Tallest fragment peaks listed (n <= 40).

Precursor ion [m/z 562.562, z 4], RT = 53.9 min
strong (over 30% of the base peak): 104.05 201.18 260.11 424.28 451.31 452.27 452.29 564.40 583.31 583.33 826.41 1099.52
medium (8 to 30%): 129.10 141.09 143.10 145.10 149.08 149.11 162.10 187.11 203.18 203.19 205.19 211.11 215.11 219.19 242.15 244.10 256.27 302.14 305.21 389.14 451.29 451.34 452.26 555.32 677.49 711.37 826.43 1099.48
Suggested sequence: (itraq8)-FMQDASDVMQLLLK(itraq8)
Conf.: very strong, 99%
Alternative assignments: none found
Modified residues: an iTRAQ 8-plex tag on the N-terminus and an iTRAQ 8-plex tag on K14
Chemical formula: C86[13C]14H167N23[15N]2O28S2
Taxon: Felis catus
Observed mass: 2246.219 Da
Interpreted peaks: 104.05 immonium M, 242.15 int(QL), 302.14 int(SDV), 424.28 a1, 451.31 y1, 452.27 b1, 555.32 a2, 564.40 y2, 583.33 b2, 677.49 y3, 711.37 b3, 826.41 b4, 1099.52 b7

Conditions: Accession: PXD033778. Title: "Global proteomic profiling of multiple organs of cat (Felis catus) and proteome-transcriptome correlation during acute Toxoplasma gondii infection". Material from Felis catus was analysed. Recorded for this sample: time: 7 days post-infection. Peptides were generated by digestion with trypsin. Data were collected on TripleTOF 5600.